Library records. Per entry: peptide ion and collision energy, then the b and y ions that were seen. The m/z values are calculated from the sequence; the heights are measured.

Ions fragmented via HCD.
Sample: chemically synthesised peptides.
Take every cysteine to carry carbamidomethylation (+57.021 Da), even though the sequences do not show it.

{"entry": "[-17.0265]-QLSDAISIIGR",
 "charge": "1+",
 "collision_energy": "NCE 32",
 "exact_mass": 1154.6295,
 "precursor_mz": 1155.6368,
 "masses": [175.119,232.140,345.224,427.182,458.309,498.219,545.341,611.304,658.425,698.336,729.462,811.420,844.489,924.504,931.521],
 "heights": [0.09,0.02,0.04,0.04,0.02,0.23,0.04,0.14,0.02,0.07,1.00,0.02,0.03,0.02,0.02],
 "assignment": ["y1","y2","y3","b4","y4","b5","y5","b6","y6","b7","y7","b8","y8","b9","y9"]}

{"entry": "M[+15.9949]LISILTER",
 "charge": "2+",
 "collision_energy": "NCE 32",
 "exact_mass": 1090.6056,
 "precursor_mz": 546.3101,
 "masses": [175.119,261.127,304.162,374.211,405.209,461.243,518.293,631.377,687.411,718.409,831.493,944.578],
 "heights": [0.07,0.33,0.02,0.33,0.08,0.03,0.20,0.13,0.01,1.00,0.70,0.09],
 "assignment": ["y1","b2","y2","b3","y3","b4","y4","y5","b6","y6","y7","y8"]}

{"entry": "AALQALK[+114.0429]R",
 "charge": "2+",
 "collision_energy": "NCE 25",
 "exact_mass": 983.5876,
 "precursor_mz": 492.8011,
 "masses": [143.081,175.119,256.166,365.222,384.224,417.257,421.764,455.261,457.283,530.341,601.378,729.437,810.483,842.521],
 "heights": [0.09,0.08,0.22,0.22,0.14,0.21,0.63,0.12,0.09,0.49,1.00,0.62,0.04,0.12],
 "assignment": ["b2","y1","b3","y5^2","b4","y2","y6^2","b5","y7^2","y3","y4","y5","b7","y6"]}

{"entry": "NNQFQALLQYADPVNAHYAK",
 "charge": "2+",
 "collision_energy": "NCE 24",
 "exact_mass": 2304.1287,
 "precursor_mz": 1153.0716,
 "masses": [229.093,357.152,381.213,504.220,518.272,589.309,632.279,703.316,816.400,899.473,929.484,974.999,1014.500,1057.542,1085.537,1220.606,1248.601,1291.643,1376.659,1406.670,1489.743,1602.828,1673.865,1924.930],
 "heights": [0.07,0.24,0.13,0.15,0.18,0.11,0.08,0.29,0.23,1.00,0.18,0.10,0.33,0.15,0.22,0.14,0.39,0.13,0.39,0.24,0.37,0.19,0.16,0.08],
 "assignment": ["b2","b3","y3","b4","y4","y5","b5","b6","b7","y8","b8","y17^2","y9","b9","y10","b10","y11","b11","y12","b12","y13","y14","y15","b17"]}

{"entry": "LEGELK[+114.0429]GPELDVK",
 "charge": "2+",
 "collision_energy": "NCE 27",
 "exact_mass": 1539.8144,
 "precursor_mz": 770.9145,
 "masses": [147.113,243.134,246.181,300.155,361.208,429.198,474.292,500.277,542.282,556.819,603.335,621.340,648.328,649.851,700.388,714.372,757.409,784.420,841.441,938.494,999.547,1067.537,1112.631,1180.621,1241.674,1295.648,1298.695,1394.716],
 "heights": [0.10,0.17,0.26,0.12,0.10,0.17,0.07,0.05,0.15,0.12,0.01,0.04,0.03,0.28,0.16,0.18,1.00,0.31,0.06,0.02,0.36,0.03,0.18,0.03,0.02,0.09,0.17,0.04],
 "assignment": ["y1","b2","y2","b3","y3","b4","y4","y8^2","b5","y9^2","y5","y10^2","b11^2","y11^2","y6","y12^2","y7","b6","b7","b8","y8","b9","y9","b10","y10","b11","y11","b12"]}

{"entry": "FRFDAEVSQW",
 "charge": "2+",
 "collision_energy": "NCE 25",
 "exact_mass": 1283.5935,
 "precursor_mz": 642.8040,
 "masses": [205.097,304.177,333.156,383.680,420.188,433.214,476.730,519.256,540.759,566.272,637.309,766.352,865.420,952.452,1080.511],
 "heights": [0.83,0.03,0.18,0.05,0.16,0.15,0.12,0.04,0.04,0.06,0.07,0.56,0.93,0.40,1.00],
 "assignment": ["y1","b2","y2","b6^2","y3","b7^2","b8^2","y4","b9^2","b4","b5","b6","b7","b8","b9"]}

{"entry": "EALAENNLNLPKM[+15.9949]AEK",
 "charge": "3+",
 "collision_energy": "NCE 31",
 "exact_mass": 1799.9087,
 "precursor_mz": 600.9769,
 "masses": [147.113,201.087,276.155,314.171,347.193,360.191,385.208,416.733,473.755,494.228,514.251,530.297,587.318,622.323,644.340,708.861,719.376,742.337,744.380,800.922,832.460,836.440,946.503,1059.587,1173.630],
 "heights": [0.25,0.82,0.07,0.21,0.08,0.06,0.04,0.04,0.08,0.11,0.07,0.12,0.20,0.05,0.70,0.78,0.88,0.02,1.00,0.24,0.20,0.03,0.41,0.10,0.05],
 "assignment": ["y1","b2","y2","b3","y3","y6^2","b4","y7^2","y8^2","y4","b5","y9^2","y10^2","y5","y11^2","y12^2","y6","b7","y13^2","y14^2","y7","y15^2","y8","y9","y10"]}

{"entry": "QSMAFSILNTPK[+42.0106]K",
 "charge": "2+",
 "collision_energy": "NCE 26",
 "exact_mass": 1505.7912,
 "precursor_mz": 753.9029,
 "masses": [147.113,216.098,347.138,414.271,418.175,515.319,565.244,629.362,742.446,855.530,942.562,1089.630,1093.535,1160.667,1291.708,1378.740],
 "heights": [0.15,0.19,0.21,0.67,0.18,0.21,0.03,0.32,0.78,0.34,1.00,0.62,0.04,0.35,0.32,0.06],
 "assignment": ["y1","b2","b3","y3","b4","y4","b5","y5","y6","y7","y8","y9","b10","y10","y11","y12"]}